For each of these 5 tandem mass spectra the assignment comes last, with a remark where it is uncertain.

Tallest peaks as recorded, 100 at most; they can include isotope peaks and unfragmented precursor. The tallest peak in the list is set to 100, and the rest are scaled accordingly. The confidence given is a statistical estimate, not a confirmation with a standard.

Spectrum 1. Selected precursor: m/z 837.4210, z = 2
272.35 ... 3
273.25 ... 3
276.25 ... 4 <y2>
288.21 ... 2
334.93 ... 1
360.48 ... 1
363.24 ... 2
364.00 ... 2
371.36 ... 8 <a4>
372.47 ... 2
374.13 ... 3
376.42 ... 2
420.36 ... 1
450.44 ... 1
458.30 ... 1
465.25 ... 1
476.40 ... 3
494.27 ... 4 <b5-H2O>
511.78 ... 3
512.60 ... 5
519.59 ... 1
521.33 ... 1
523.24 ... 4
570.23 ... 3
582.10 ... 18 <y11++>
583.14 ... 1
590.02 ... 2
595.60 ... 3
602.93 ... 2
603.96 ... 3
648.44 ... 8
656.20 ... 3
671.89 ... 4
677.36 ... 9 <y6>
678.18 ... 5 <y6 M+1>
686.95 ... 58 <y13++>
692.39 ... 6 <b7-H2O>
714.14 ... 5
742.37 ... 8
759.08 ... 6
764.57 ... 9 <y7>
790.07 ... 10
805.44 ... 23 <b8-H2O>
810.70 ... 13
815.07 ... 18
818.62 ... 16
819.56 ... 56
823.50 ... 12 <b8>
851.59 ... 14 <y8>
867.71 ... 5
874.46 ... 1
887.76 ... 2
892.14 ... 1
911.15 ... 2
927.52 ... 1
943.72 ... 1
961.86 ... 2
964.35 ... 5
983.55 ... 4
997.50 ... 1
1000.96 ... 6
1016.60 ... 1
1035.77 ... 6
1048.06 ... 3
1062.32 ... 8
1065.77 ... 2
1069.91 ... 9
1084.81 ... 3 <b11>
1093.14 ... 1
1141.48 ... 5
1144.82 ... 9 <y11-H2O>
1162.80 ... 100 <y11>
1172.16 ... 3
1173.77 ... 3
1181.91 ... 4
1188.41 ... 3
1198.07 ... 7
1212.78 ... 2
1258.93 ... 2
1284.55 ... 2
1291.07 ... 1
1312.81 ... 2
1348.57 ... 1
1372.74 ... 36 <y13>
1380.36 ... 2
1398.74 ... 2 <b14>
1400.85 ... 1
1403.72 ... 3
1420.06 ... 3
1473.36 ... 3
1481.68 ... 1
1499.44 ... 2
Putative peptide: (+26)-SSTPLPTISSSAENTR 85%
Mass error: +0.4 ppm

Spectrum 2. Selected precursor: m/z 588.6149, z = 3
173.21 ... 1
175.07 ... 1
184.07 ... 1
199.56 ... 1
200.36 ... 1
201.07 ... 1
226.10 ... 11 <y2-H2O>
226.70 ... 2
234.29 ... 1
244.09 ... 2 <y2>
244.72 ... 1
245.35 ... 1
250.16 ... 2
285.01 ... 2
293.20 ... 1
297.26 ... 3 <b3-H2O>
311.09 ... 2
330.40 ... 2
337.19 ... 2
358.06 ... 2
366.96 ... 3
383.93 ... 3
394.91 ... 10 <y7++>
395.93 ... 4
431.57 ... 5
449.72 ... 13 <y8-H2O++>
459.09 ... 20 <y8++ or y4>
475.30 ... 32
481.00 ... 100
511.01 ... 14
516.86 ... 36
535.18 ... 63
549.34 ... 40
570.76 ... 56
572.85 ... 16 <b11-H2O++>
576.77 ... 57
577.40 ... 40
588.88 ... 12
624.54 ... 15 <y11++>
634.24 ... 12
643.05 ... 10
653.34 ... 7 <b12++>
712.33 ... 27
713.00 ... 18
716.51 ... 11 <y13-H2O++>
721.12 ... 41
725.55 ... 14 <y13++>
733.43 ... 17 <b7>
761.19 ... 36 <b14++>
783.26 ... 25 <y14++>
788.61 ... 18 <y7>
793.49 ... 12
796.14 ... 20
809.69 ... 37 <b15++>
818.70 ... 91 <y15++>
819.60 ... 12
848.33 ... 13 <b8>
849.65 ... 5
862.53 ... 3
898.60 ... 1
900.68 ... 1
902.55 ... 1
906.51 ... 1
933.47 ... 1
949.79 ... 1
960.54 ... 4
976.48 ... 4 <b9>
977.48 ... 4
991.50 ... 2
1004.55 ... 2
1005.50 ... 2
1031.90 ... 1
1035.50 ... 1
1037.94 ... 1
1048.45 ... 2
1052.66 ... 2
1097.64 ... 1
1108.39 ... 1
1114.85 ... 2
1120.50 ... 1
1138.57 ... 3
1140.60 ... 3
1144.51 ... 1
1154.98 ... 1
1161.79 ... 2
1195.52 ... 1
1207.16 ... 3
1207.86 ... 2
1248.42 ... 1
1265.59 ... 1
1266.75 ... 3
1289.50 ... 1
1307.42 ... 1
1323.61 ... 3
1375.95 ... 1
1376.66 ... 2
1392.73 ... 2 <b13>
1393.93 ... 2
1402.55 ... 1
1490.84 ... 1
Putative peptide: KADSDSEDKGEE(me)SKPK 50%; alternatively KADSDSEDKGE(me)ESKPK 35%
These differ only in where the modification sits.

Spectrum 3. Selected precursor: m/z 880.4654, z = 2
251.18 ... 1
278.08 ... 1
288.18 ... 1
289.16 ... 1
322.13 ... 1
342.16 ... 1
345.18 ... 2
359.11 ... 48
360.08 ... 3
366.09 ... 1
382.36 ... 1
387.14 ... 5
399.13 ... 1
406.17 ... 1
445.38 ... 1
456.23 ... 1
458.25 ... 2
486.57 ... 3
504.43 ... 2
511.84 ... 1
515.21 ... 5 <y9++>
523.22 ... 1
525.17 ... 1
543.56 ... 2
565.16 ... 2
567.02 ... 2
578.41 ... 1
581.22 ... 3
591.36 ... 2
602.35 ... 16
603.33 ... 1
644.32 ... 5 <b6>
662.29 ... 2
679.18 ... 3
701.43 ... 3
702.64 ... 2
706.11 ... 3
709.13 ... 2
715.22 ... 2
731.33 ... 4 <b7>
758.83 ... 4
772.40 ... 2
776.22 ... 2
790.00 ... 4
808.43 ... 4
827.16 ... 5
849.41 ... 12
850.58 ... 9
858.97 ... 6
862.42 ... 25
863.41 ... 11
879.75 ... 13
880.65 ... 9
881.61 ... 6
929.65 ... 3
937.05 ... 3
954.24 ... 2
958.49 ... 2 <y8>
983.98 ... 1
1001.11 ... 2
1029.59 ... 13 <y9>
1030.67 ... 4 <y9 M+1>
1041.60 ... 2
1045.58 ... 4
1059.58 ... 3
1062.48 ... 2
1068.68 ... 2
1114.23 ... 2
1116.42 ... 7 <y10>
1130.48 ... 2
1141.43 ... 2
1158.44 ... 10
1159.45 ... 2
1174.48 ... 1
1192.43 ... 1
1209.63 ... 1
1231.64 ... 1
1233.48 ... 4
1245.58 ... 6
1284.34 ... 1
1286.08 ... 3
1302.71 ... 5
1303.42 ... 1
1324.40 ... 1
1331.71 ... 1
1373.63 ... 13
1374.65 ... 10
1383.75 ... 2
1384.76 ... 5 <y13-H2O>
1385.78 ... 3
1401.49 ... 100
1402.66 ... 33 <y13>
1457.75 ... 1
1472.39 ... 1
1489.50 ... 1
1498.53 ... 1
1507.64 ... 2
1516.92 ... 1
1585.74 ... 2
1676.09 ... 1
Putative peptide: (+26)-M(ox)LASQASAGRRLSDVR 35%

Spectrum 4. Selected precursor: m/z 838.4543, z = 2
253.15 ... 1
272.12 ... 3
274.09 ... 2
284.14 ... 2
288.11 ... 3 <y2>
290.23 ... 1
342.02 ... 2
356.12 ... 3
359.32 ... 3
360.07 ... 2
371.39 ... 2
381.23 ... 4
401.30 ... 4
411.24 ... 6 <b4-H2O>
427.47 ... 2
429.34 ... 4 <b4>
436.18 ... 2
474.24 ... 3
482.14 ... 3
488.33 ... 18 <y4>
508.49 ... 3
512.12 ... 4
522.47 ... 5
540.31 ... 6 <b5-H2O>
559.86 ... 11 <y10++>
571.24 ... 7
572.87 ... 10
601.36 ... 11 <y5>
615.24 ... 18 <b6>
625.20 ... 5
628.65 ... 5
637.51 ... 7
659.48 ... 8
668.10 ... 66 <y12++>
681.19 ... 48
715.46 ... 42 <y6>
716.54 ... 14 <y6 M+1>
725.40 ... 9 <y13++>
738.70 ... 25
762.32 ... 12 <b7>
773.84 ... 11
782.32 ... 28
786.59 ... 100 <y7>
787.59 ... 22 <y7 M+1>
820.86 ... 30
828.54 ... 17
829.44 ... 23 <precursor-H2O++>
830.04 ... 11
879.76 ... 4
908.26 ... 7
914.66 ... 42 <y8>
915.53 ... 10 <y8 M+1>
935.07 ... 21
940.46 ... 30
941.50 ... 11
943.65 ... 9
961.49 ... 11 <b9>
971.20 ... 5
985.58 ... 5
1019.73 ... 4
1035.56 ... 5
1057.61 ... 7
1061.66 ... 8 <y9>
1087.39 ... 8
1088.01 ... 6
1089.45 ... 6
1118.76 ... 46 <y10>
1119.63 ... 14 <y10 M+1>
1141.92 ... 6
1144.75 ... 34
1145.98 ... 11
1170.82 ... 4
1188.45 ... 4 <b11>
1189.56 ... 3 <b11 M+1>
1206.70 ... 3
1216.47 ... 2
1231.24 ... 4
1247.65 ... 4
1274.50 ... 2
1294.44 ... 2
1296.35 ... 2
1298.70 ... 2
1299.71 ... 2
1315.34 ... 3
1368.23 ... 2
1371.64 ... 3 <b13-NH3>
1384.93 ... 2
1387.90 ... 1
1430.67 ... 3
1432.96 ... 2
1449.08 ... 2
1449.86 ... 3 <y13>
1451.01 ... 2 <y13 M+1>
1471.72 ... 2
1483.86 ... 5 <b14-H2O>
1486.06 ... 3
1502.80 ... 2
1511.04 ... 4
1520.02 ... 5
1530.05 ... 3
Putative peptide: (+26)-ISDSEGFKANLSLLR 85%
Mass error: -0.0 ppm

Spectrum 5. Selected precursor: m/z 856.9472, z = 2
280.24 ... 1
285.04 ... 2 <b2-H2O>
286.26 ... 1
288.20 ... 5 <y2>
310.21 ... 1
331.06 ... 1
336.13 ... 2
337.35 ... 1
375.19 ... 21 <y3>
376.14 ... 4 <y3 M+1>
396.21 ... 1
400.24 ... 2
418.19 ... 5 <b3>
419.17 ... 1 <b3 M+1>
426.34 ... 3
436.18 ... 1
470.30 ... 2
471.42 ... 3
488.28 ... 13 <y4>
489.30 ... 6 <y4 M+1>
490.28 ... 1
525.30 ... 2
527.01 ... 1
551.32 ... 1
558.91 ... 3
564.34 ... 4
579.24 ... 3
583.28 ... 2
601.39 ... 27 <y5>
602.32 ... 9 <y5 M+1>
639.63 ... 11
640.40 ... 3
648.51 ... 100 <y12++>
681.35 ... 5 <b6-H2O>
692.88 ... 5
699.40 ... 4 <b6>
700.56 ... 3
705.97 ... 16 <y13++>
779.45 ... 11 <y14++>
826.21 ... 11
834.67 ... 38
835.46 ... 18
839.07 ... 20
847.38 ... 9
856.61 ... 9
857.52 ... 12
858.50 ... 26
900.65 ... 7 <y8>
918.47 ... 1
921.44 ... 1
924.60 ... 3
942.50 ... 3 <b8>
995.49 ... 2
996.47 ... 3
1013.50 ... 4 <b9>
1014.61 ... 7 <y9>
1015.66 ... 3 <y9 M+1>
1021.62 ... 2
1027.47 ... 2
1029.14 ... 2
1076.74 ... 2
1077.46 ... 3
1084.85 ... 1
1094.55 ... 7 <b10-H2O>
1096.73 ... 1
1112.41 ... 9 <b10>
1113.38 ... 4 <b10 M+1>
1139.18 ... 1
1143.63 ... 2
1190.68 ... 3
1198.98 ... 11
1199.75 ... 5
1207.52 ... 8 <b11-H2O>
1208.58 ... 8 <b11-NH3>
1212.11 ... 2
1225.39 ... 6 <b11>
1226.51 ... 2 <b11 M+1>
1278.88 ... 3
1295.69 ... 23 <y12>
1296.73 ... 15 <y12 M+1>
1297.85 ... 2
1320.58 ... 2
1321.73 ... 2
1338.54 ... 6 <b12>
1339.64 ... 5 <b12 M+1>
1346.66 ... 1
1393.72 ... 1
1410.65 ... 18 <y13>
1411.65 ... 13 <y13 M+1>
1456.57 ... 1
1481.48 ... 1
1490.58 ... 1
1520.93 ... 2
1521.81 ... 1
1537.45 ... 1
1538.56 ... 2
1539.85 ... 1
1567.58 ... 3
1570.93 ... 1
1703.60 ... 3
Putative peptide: (ac)-LM(ox)DPPSNEAVLLSIR 75%

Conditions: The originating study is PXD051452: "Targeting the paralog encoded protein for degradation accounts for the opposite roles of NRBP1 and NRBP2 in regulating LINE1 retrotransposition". Sample from Homo sapiens. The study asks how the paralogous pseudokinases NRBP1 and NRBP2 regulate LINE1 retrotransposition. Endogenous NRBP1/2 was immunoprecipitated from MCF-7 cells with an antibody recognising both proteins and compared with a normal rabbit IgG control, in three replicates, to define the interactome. Proteins were cut into peptides with trypsin. Fragment tolerance: 0.5 m/z.